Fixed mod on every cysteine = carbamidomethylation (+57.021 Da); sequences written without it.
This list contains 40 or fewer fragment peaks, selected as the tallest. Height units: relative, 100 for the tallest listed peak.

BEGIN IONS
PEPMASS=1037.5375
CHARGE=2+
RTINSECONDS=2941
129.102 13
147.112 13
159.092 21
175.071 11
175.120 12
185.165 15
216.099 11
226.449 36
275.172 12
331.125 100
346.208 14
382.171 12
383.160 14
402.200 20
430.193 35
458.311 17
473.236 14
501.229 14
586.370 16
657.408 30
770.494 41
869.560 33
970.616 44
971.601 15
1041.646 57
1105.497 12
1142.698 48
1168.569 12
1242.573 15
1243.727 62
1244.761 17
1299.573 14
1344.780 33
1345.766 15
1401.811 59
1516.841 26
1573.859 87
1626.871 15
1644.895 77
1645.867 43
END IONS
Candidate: TNDVAGDGTTTATVLAQALVR, 99%
Mods: none
Precursor mass error: -4.7 ppm
Intensity explained: 74%
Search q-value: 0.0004
Neutral mass: 2073.060 Da
Order taken from the database: T1-N2, A18-V20
Peak assignments: {"175.120": "y1", "216.099": "b2", "331.125": "b3", "402.200": "a4", "430.193": "b4", "458.311": "y4", "473.236": "a5", "501.229": "b5", "586.370": "y5", "657.408": "y6", "770.494": "y7", "869.560": "y8", "970.616": "y9", "1041.646": "y10", "1142.698": "y11", "1243.727": "y12", "1344.780": "y13", "1401.811": "y14", "1516.841": "y15", "1573.859": "y16", "1626.871": "y17-H2O", "1644.895": "y17"}

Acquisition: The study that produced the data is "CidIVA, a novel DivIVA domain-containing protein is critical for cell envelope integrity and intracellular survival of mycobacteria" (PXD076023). Sample details: organism: Mycobacterium smegmatis; material: cell lysate immunoprecipitate; treatment: anti-FLAG pull-down; time: 12 h growth. Proteins were cut into peptides with trypsin. Spectra were recorded on orbitrap using HCD fragmentation.